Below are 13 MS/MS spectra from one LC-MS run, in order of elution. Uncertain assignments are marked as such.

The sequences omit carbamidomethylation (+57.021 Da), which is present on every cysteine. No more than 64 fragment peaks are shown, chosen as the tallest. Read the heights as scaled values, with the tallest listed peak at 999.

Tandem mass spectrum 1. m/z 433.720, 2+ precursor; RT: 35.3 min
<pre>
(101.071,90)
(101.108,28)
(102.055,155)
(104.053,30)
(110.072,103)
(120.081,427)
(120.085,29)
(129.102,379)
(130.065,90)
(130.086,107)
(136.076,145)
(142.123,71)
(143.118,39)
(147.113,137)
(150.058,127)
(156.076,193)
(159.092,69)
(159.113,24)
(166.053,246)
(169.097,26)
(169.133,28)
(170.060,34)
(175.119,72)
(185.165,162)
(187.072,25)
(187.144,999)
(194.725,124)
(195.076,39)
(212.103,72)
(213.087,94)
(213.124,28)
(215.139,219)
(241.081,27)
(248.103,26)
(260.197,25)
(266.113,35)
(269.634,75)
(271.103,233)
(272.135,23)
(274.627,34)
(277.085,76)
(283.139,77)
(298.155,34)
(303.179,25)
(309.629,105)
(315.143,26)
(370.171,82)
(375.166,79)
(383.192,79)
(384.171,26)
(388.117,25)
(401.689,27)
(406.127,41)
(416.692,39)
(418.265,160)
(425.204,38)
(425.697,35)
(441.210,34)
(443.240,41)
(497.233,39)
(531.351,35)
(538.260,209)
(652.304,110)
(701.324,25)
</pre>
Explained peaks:
imm. H: 110.072
y1: 156.076
a2: 187.144
y4-H2O++: 212.103
b2: 215.139
y5++: 269.634
y2: 271.103
NPA internal: 283.139
y3: 370.171
PAVD internal: 383.192
precursor-NH3++: 425.204
y4: 441.210
y5: 538.260
y6: 652.304
Rank 1: TINPAVDH (prob. 0.99)
Explained intensity: 40%
Neutral mass: 865.425 Da

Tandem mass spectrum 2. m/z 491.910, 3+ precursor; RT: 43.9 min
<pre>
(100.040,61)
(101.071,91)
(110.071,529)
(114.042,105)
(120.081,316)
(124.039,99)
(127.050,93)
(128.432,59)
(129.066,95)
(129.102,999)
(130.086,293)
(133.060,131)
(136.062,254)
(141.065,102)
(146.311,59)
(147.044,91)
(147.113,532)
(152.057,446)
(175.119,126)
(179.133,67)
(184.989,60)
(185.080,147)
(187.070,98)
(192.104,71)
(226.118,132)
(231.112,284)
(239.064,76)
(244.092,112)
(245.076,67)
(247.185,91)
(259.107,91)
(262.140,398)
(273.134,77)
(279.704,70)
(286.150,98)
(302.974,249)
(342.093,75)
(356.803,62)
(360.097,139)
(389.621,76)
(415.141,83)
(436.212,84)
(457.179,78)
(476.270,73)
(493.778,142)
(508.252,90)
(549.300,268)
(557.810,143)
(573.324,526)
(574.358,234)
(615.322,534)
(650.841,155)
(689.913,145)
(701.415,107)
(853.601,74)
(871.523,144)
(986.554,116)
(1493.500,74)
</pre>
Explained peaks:
imm. Q: 101.071
y1-H2O: 129.102
y1-NH3: 130.086
y1: 147.113
y2: 262.140
y4: 476.270
y9++: 493.778
y10-NH3++: 549.300
y10++: 557.810
y5: 573.324
y11++: 615.322
y12++: 650.841
y6: 701.415
y8: 871.523
y9: 986.554
Rank 1: [Acetyl]-MADQDGLKPTIDK (prob. 0.90)
Explained intensity: 45%
Neutral mass: 1472.708 Da

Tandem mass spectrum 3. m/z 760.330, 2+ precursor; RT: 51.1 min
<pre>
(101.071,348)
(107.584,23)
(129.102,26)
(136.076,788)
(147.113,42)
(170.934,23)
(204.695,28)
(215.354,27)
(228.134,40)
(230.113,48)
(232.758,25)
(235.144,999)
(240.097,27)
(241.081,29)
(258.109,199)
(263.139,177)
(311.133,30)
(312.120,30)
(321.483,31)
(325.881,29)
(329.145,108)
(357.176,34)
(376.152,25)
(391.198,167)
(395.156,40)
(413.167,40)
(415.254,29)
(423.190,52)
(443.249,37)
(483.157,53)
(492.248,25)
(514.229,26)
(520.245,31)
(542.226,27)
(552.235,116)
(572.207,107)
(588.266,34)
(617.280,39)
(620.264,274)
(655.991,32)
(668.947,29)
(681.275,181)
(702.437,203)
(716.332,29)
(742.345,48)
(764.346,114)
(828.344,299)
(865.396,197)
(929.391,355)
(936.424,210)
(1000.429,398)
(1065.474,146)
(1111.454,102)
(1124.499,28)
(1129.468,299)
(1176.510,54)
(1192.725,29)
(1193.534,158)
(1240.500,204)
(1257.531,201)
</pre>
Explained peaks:
imm. Q: 101.071
y1-H2O: 129.102
imm. Y: 136.076
y1: 147.113
VQ internal: 228.134
QE-CO internal: 230.113
a2: 235.144
QE-H2O internal: 240.097
QE internal: 258.109
b2: 263.139
QEA-H2O internal: 311.133
QEA internal: 329.145
VQE internal: 357.176
b3: 391.198
y3: 423.190
a4: 492.248
b4: 520.245
y4: 552.235
y5-CH4SO: 617.280
y10-H2O++: 620.264
y5: 681.275
y6-CH4SO: 764.346
y6: 828.344
y7-CH4SO: 865.396
y7: 929.391
y8-CH4SO: 936.424
y8: 1000.429
y9-CH4SO: 1065.474
y9-H2O: 1111.454
y9: 1129.468
y10-CH4SO: 1193.534
y10-NH3: 1240.500
y10: 1257.531
Rank 1: YVQEATFEEM[Oxidation]EK (prob. 0.90)
Explained intensity: 85%
Neutral mass: 1518.645 Da

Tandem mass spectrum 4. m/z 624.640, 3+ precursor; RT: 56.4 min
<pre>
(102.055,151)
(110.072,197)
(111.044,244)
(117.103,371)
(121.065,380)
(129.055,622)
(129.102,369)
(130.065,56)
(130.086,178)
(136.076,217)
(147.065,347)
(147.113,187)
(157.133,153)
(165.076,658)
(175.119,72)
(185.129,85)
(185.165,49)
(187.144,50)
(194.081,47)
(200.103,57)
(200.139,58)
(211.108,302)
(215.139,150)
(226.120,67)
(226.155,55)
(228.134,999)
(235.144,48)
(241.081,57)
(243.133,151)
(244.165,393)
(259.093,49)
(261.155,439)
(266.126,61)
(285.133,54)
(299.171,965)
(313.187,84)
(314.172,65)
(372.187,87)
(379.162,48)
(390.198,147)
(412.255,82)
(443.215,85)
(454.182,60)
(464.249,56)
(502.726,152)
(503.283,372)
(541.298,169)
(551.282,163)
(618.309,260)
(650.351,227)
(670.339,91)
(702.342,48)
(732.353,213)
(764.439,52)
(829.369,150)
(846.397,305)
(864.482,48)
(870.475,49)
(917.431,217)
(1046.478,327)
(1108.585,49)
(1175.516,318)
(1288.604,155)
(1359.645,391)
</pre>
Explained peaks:
imm. E: 102.055
y1-H2O: 129.102
y1-NH3: 130.086
y1: 147.113
y2: 261.155
VQA internal: 299.171
QAL internal: 313.187
ALE internal: 314.172
y3-H2O: 372.187
y3: 390.198
VQAL internal: 412.255
ALEE internal: 443.215
y4: 503.283
y5: 618.309
y6: 732.353
y7-NH3: 829.369
y7: 846.397
y8: 917.431
y9: 1046.478
y10: 1175.516
y11: 1288.604
y12: 1359.645
Rank 1: [Acetyl]-DKVQALEEANNDLENK (prob. 0.95)
Explained intensity: 43%
Neutral mass: 1870.898 Da

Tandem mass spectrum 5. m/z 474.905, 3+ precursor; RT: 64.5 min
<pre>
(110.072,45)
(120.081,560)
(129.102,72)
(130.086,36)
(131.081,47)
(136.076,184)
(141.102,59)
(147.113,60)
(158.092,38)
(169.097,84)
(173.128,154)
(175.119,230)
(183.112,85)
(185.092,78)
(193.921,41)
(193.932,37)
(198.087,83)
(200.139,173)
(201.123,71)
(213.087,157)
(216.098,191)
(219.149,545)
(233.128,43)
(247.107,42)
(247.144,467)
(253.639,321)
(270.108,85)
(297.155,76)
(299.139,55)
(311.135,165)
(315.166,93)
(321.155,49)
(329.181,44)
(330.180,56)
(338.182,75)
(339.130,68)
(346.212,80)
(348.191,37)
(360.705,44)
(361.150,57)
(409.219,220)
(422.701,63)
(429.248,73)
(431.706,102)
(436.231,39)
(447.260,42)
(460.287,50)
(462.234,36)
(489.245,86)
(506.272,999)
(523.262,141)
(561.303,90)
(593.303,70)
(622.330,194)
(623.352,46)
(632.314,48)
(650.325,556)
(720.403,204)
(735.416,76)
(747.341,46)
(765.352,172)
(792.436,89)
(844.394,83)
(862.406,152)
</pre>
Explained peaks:
imm. F: 120.081
imm. Y: 136.076
PA-CO internal: 141.102
y1-NH3: 158.092
PA internal: 169.097
VT-CO internal: 173.128
y1: 175.119
VT-H2O internal: 183.112
SP internal: 185.092
TN-H2O internal: 198.087
VT internal: 201.123
PD internal: 213.087
TN internal: 216.098
a2: 219.149
b2: 247.144
y4++: 253.639
PDG internal: 270.108
y5++: 297.155
VTN internal: 315.166
y2-NH3: 321.155
FVT-H2O internal: 330.180
y2: 338.182
b3: 346.212
FVT internal: 348.191
y3: 409.219
y8-H2O++: 422.701
b4-H2O: 429.248
y8++: 431.706
b4: 447.260
FVTN internal: 462.234
y4-NH3: 489.245
y4: 506.272
b5: 561.303
y5: 593.303
y6-H2O: 632.314
y6: 650.325
y7-H2O: 747.341
y7: 765.352
y8-H2O: 844.394
y8: 862.406
Rank 1: VFVTNPDGSPAYR (prob. 0.99)
Explained intensity: 78%
Neutral mass: 1421.693 Da

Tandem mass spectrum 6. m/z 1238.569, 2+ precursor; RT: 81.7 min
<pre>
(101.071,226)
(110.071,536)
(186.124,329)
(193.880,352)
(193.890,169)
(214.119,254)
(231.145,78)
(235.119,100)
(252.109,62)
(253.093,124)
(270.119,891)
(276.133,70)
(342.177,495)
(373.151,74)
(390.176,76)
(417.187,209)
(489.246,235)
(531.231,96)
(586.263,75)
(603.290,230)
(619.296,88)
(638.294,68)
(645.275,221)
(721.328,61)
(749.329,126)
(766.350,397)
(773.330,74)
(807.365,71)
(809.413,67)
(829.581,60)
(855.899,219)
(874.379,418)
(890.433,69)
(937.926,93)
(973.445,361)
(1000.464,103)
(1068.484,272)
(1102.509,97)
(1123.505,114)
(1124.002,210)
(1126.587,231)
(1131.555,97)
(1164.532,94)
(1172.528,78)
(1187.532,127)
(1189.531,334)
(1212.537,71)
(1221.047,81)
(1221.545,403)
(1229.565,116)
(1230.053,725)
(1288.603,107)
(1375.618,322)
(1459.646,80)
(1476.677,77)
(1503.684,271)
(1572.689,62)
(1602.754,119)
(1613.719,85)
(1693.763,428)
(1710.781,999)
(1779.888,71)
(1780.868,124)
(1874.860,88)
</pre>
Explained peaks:
imm. Q: 101.071
imm. H: 110.071
a2: 186.124
b2: 214.119
PH internal: 235.119
y2-H2O: 252.109
y2-NH3: 253.093
y2: 270.119
QF internal: 276.133
b3: 342.177
QFN internal: 390.176
y3: 417.187
b4: 489.246
y4: 531.231
b5-NH3: 586.263
b5: 603.290
y5: 645.275
b6-NH3: 749.329
b6: 766.350
y6: 773.330
y14++: 807.365
y15++: 855.899
y7: 874.379
y8: 973.445
b8: 1000.464
y19-NH3++: 1123.505
y19-NH3++ iso1: 1124.002
b20++: 1172.528
y10: 1189.531
precursor-H2O++: 1229.565
precursor-NH3++: 1230.053
y11: 1288.603
y12: 1375.618
y13-NH3: 1459.646
y13: 1476.677
b13: 1503.684
b14: 1602.754
y14: 1613.719
y15-NH3: 1693.763
y15: 1710.781
Rank 1: NVQFNYPHTSVTDVTQNNFHN (prob. 0.99)
Explained intensity: 77%
Neutral mass: 2475.123 Da

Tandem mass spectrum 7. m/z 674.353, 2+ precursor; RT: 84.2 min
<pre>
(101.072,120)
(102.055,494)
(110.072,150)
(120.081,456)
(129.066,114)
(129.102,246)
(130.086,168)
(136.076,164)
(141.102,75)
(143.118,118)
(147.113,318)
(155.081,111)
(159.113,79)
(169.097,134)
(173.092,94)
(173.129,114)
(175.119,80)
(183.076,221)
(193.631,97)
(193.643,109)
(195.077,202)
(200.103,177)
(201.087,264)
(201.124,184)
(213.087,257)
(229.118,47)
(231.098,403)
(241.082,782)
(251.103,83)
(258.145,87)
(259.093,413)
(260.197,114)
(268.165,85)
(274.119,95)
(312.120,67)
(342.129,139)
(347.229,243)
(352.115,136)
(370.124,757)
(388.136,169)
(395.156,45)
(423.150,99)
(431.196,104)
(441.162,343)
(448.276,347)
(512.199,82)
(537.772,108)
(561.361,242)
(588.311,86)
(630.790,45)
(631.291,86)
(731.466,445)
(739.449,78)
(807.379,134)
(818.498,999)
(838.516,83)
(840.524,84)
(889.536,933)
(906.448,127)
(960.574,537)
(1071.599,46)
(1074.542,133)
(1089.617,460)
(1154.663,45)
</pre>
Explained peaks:
a1: 102.055
y1-H2O: 129.102
y1-NH3: 130.086
y1: 147.113
EA-CO internal: 173.092
SL-CO internal: 173.129
EA-H2O internal: 183.076
EA internal: 201.087
SL internal: 201.124
a2: 231.098
b2-H2O: 241.082
SGL internal: 258.145
b2: 259.093
y2: 260.197
y3: 347.229
b3-H2O: 370.124
b3: 388.136
b4-H2O: 441.162
y4: 448.276
b5-H2O: 512.199
y5: 561.361
y7: 731.466
y8: 818.498
y9: 889.536
y10: 960.574
y11-H2O: 1071.599
y11: 1089.617
Rank 1: EEEAASGLLTSLK (prob. 0.99)
Explained intensity: 69%
Neutral mass: 1346.691 Da

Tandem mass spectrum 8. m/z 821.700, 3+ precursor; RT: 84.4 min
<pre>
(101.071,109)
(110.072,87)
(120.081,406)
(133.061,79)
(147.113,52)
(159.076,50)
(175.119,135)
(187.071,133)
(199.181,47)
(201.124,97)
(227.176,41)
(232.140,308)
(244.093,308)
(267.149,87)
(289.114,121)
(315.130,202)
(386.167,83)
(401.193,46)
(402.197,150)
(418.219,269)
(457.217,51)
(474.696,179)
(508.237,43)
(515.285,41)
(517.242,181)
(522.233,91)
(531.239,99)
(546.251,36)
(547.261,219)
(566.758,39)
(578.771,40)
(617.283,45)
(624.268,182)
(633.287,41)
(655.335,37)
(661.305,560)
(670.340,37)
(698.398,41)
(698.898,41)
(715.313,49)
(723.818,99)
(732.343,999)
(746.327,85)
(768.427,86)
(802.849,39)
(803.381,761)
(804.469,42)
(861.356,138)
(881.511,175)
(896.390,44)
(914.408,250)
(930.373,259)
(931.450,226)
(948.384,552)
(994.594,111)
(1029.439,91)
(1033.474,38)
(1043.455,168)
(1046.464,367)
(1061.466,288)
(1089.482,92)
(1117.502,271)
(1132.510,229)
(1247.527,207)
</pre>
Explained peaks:
a1: 101.071
imm. H: 110.072
imm. F: 120.081
AD-CO internal: 159.076
y1: 175.119
AD internal: 187.071
SL internal: 201.124
y2: 232.140
DQ internal: 244.093
ADQ internal: 315.130
ADQA internal: 386.167
y3-NH3: 401.193
y7++: 402.197
y3: 418.219
y8-H2O++: 457.217
y4: 547.261
y5: 661.305
y6-NH3: 715.313
y6: 732.343
y7: 803.381
y8-NH3: 914.408
y9-NH3: 1029.439
y9: 1046.464
y20++: 1089.482
y10: 1117.502
Rank 1: QRFFGHGAEDSLADQAANEWGR picked at isotope +1 (prob. 0.65) / Q[Deamidated]RFFGHGAEDSLADQAANEWGR (prob. 0.25)
Neutral mass: 2462.078 Da (M+1 peak)

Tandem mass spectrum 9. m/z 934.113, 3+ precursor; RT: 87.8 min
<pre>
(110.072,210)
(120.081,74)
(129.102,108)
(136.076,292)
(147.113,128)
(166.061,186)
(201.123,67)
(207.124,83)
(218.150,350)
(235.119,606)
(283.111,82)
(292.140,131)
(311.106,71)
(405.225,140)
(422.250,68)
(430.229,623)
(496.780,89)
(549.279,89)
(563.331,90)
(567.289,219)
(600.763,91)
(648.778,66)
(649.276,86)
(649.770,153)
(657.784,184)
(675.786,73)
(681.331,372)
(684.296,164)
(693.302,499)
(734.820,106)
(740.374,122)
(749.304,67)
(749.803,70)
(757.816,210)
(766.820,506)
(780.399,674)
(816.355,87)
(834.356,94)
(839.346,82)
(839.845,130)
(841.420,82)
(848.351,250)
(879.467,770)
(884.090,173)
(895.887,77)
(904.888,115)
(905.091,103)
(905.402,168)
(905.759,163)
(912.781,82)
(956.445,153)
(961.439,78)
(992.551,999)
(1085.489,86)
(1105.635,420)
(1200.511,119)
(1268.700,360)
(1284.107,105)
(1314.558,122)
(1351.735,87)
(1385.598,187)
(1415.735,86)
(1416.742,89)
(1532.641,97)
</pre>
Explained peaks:
imm. H: 110.072
imm. F: 120.081
y1-H2O: 129.102
imm. Y: 136.076
y1: 147.113
y2-NH3: 201.123
a2: 207.124
y2: 218.150
b2: 235.119
M[Oxidation]Y-CO internal: 283.111
b3: 292.140
M[Oxidation]Y internal: 311.106
b4: 405.225
y4: 430.229
y9++: 496.780
y5-H2O: 549.279
y5: 567.289
b11++: 600.763
b12-H2O++: 648.778
b12-NH3++: 649.276
b12++: 657.784
y6: 681.331
b13-H2O++: 684.296
b13++: 693.302
b7: 740.374
b14-H2O++: 757.816
b14++: 766.820
y7: 780.399
b15-H2O++: 839.346
b15-NH3++: 839.845
b8: 841.420
b15++: 848.351
y8: 879.467
b16-H2O++: 895.887
b16++: 904.888
precursor-CH4SO+++: 912.781
b9: 956.445
b17++: 961.439
y9: 992.551
b10: 1085.489
y10: 1105.635
b11: 1200.511
y11: 1268.700
b12: 1314.558
y12-CH4SO: 1351.735
b13: 1385.598
y12: 1415.735
y12 iso1: 1416.742
b14: 1532.641
Rank 1: PHGISTFTDEDNAM[Oxidation]YLLVVNHPDAK (prob. 0.99)
Explained intensity: 86%
Neutral mass: 2799.317 Da

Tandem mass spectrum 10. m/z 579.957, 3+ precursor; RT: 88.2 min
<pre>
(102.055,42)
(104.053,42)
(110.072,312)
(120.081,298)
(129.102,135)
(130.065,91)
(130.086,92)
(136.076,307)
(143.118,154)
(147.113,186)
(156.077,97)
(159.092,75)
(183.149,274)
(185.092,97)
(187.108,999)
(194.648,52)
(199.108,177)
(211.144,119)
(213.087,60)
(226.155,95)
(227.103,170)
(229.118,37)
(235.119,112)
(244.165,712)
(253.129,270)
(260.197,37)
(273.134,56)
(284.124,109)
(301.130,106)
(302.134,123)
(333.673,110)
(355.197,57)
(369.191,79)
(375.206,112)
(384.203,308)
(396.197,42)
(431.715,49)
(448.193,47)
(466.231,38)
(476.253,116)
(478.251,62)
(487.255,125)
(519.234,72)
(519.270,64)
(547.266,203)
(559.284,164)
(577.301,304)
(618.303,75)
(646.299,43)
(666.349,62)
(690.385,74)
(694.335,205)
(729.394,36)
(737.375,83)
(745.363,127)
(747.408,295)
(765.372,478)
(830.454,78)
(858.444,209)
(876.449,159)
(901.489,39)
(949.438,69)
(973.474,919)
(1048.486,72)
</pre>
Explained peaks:
imm. E: 102.055
imm. M: 104.053
imm. H: 110.072
imm. F: 120.081
y1-H2O: 129.102
y1-NH3: 130.086
imm. Y: 136.076
y1: 147.113
PE-CO internal: 199.108
y2-H2O: 226.155
PE internal: 227.103
y2: 244.165
HY-CO internal: 273.134
PEG internal: 284.124
HY internal: 301.130
y3: 375.206
b3: 384.203
b7++: 431.715
y4: 476.253
y9-H2O++: 478.251
y9++: 487.255
HYFA internal: 519.234
a4: 519.270
b4: 547.266
y5: 577.301
y6: 690.385
b5: 694.335
y7-H2O: 729.394
a6: 737.375
y7: 747.408
b6: 765.372
y8-H2O: 858.444
y8: 876.449
b9: 1048.486
Rank 1: FVHYFAPEGLTTMPK (prob. 0.90)
Explained intensity: 56%
Neutral mass: 1736.849 Da

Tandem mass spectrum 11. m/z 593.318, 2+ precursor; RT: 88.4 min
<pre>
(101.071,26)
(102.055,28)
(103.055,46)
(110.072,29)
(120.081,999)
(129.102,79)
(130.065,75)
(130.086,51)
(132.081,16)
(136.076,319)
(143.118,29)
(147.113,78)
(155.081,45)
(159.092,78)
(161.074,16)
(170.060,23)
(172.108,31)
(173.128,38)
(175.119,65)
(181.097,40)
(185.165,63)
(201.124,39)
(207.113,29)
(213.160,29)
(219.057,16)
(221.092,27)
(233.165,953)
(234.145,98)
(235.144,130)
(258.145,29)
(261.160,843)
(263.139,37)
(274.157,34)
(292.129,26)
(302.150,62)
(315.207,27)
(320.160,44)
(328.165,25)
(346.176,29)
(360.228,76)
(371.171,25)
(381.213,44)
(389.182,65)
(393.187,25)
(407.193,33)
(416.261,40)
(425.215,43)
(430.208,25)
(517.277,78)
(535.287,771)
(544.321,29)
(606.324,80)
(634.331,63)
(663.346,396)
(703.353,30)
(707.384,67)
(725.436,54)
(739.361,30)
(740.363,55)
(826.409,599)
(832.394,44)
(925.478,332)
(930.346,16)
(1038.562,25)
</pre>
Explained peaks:
imm. F: 120.081
y1-H2O: 129.102
y1-NH3: 130.086
imm. Y: 136.076
y1: 147.113
PG internal: 155.081
LV-CO internal: 185.165
LV internal: 213.160
YG internal: 221.092
a2: 233.165
y2: 234.145
VY-CO internal: 235.144
b2: 261.160
VY internal: 263.139
YGA internal: 292.129
PGF internal: 302.150
VYG internal: 320.160
b3: 360.228
y3: 381.213
YGAP internal: 389.182
y5-H2O: 517.277
y5: 535.287
y6: 606.324
y7: 663.346
y8: 826.409
y9: 925.478
y10: 1038.562
Rank 1: FLVYGAPGFSK (prob. 0.99)
Explained intensity: 83%
Neutral mass: 1184.621 Da

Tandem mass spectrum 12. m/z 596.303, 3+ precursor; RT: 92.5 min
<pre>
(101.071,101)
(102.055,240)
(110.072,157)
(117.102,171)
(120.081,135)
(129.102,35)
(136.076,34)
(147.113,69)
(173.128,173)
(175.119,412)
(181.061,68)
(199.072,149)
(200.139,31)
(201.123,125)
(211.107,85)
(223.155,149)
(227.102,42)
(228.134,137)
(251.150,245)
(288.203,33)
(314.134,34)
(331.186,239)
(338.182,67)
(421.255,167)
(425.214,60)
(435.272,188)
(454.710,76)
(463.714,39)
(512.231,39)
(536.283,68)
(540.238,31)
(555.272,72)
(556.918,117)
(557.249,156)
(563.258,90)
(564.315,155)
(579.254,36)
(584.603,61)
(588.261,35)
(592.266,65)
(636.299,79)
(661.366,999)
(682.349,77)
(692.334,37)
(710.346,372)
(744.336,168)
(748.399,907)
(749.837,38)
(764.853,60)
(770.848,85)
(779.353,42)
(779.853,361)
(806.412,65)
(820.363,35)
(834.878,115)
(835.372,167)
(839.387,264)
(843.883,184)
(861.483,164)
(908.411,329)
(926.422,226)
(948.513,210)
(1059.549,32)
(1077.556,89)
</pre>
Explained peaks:
imm. E: 102.055
imm. H: 110.072
imm. F: 120.081
LS-CO internal: 173.128
y1: 175.119
LS internal: 201.123
a2: 223.155
PE internal: 227.102
b2: 251.150
y2: 288.203
SPE internal: 314.134
y5++: 331.186
b3: 338.182
b4: 425.214
y3: 435.272
b9-H2O++: 454.710
b9++: 463.714
b5: 540.238
y4: 564.315
b6-H2O: 579.254
y5: 661.366
a7: 682.349
b7-H2O: 692.334
b7: 710.346
y6: 748.399
b8: 839.387
y7: 861.483
b9-H2O: 908.411
b9: 926.422
y8: 948.513
y9-H2O: 1059.549
y9: 1077.556
Rank 1: HLSSN[Deamidated]GLESLSPEFLR (prob. 0.99)
Explained intensity: 67%
Neutral mass: 1785.887 Da

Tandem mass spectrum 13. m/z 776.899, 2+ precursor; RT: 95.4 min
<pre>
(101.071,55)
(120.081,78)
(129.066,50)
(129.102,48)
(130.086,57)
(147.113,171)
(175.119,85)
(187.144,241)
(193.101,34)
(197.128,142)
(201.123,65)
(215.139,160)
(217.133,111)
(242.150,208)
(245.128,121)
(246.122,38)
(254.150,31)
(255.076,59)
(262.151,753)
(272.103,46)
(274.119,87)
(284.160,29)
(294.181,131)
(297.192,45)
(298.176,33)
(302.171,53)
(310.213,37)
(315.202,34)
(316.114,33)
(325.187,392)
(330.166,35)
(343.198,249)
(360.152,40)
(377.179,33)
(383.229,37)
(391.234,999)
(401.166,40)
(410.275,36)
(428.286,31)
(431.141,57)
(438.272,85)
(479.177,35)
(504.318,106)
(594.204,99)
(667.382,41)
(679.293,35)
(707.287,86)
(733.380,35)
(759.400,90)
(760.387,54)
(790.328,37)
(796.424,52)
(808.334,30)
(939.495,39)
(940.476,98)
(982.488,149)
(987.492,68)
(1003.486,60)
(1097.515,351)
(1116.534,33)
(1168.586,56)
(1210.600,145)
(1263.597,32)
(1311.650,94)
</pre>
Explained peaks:
a2: 101.071
imm. F: 120.081
b2: 129.066
y1-H2O: 129.102
y1-NH3: 130.086
y1: 147.113
LT-CO internal: 187.144
LT-H2O internal: 197.128
LT internal: 215.139
PF-CO internal: 217.133
b3: 242.150
PF internal: 245.128
y2: 294.181
a4: 315.202
GEE internal: 316.114
b4-H2O: 325.187
TID internal: 330.166
b4: 343.198
y3: 391.234
DGEE internal: 431.141
b5-H2O: 438.272
GEEY internal: 479.177
y4: 504.318
y5: 667.382
y6: 796.424
y8: 982.488
y9: 1097.515
y10: 1210.600
y11: 1311.650
Rank 1: GALTIDGEEYIPFK (prob. 0.99)
Explained intensity: 64%
Neutral mass: 1551.783 Da

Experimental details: organism=Homo sapiens. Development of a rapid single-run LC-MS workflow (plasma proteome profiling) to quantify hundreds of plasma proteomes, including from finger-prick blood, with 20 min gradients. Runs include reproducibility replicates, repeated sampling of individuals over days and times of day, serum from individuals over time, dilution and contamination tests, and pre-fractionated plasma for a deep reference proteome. Recorded for this sample: extract: depleted plasma, basic reversed-phase peptide fraction; fraction: 1. Fragmented using HCD.